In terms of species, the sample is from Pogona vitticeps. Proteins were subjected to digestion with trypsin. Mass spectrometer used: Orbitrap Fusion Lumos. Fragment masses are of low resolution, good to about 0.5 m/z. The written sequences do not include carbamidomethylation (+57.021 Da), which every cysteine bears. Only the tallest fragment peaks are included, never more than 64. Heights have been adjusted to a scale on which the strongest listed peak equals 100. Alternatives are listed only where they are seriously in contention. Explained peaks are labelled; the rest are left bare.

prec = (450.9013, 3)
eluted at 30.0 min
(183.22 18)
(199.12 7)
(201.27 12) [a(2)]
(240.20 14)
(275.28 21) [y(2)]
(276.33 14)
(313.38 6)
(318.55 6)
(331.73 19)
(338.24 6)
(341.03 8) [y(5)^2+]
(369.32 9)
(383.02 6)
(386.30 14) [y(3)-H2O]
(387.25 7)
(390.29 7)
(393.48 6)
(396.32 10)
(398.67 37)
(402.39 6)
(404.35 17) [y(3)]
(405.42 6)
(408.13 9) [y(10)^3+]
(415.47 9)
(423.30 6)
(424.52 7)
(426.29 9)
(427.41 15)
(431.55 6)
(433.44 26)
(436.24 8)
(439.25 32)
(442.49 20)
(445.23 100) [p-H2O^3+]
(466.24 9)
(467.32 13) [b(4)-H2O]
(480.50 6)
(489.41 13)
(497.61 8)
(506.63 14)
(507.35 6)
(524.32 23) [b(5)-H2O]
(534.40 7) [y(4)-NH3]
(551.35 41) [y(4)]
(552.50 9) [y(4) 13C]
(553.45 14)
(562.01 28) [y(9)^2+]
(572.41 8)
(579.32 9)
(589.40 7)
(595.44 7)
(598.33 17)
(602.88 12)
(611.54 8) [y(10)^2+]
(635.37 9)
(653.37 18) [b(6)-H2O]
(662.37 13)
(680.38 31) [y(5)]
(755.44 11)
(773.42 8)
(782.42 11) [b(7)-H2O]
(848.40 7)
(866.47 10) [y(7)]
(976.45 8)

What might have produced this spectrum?
EVKQGEEFEKK
Match confidence: confident, 99%

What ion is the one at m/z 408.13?
At m/z 408.13 the ion is y(10)^3+, which denotes the last 10 residues (VKQGEEFEKK), charge 3+.